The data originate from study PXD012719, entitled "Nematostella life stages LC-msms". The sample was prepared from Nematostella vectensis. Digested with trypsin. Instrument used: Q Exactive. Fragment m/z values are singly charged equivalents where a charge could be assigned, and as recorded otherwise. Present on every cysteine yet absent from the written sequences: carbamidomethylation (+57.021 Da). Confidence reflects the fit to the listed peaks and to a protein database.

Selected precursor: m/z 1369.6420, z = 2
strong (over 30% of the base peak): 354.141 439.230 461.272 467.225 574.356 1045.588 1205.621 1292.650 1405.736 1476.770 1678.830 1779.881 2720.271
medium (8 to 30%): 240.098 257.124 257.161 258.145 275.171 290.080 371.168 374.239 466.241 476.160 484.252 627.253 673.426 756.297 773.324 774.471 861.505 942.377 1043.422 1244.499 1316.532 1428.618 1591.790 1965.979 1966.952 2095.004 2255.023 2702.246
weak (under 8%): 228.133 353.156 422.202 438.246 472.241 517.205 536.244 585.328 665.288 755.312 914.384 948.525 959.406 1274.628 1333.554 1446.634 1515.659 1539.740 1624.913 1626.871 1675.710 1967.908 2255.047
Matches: {"QQNICEWTSDALSCPSSTVISVQK": 0.99}
Calculated mass: 2737.2687 Da; Error: +0.3 ppm; Matched intensity: 84%; Taxon: Nematostella vectensis; Neutral mass: 2737.269 Da; Order taken from the database: P15-S16, Q23-K24
Interpreted peaks: y2+ +QK at 275.171; y3+ +V at 374.239; y4+ +S at 461.272; y5+ +I at 574.356; y6+ +V at 673.426; y7+ +T at 774.471; y8+ +S at 861.505; y10+ +PS at 1045.588; y11+ +C at 1205.621; y12+ +S at 1292.650; y13+ +L at 1405.736; y14+ +A at 1476.770; y15+ +D at 1591.790; y16+ +S at 1678.830; y17+ +T at 1779.881; y19+ +EW at 2095.004; y20+ +C at 2255.023; b2+ +QQ at 257.124; b3+ +N at 371.168; b4+ +I at 484.252; b6+ +CE at 773.324; b7+ +W at 959.406; b11+ at 1333.554; b12+ +L at 1446.634; y2-H2O+ at 257.161; y2-NH3+ at 258.145; y12-H2O+ at 1274.628; b2-NH3+ at 240.098; b3-H2O+ at 353.156; b3-NH3+ at 354.141; b4-H2O+ at 466.241; b4-NH3+ at 467.225; b5-NH3+ at 627.253; b6-H2O+ at 755.312; b6-NH3+ at 756.297; b7-NH3+ at 942.377; b8-NH3+ at 1043.422; b10-H2O+ at 1244.499; b11-NH3+ at 1316.532; b12-H2O+ at 1428.618; b13-H2O+ at 1515.659; int(NI) at 228.133; int(CE) at 290.080; int(PSSTV) at 472.241; int(CEW) at 476.160; int(NICE) at 517.205; int(PSSTVI) at 585.328